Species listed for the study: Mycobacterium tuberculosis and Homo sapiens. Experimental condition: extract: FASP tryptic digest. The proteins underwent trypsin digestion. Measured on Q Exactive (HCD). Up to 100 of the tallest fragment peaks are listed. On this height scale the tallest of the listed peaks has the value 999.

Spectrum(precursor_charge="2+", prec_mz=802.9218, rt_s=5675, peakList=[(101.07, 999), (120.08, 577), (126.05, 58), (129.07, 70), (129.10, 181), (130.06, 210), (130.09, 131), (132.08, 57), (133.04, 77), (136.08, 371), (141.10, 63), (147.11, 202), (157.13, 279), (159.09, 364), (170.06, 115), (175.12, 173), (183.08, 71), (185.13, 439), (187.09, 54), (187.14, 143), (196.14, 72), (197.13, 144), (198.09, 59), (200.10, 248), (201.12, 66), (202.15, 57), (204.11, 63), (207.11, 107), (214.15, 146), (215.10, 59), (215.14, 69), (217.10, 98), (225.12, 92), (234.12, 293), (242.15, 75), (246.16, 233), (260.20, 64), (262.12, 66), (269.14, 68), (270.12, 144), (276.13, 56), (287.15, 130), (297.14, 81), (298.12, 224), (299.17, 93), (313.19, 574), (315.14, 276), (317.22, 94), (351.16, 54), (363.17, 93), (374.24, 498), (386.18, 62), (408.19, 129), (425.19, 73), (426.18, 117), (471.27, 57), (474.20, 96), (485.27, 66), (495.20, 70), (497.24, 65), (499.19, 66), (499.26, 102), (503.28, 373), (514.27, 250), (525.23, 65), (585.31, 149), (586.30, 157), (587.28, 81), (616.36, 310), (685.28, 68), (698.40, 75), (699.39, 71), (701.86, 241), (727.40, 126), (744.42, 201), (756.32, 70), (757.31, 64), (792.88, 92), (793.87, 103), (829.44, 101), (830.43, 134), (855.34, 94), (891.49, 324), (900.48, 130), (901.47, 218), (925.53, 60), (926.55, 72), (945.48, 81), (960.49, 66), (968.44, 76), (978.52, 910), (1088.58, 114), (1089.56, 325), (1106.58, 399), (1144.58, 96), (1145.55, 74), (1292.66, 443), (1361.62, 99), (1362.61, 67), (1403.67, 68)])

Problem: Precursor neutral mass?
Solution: It comes to 1603.829 Da, via (m/z − 1.00728) × 2.

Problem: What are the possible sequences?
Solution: IAQWQSFQLEGGLK
Posterior probability: 99%

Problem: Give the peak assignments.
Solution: 101.07 Imm-Q | 120.08 Imm-F | 129.10 y1-H2O | 130.09 y1-NH3 | 147.11 y1 | 157.13 a2 | 159.09 Imm-W | 185.13 b2 | 200.10 internal AQ | 214.15 internal QL-CO | 242.15 internal QL | 260.20 y2 | 276.13 internal FQ | 287.15 internal QW-CO | 313.19 b3 | 315.14 internal QW | 317.22 y3 | 363.17 internal QSF | 374.24 y4 | 386.18 internal AQW | 471.27 a4 | 485.27 y5-H2O | 499.26 b4 | 503.28 y5 | 616.36 y6 | 701.86 y12-H2O^2 | 727.40 y7-NH3 | 744.42 y7 | 891.49 y8 | 978.52 y9 | 1088.58 y10-H2O | 1089.56 y10-NH3 | 1106.58 y10 | 1292.66 y11

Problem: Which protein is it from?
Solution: Alpha-2-macroglobulin (A2M, P01023, Homo sapiens), residues 175 to 188.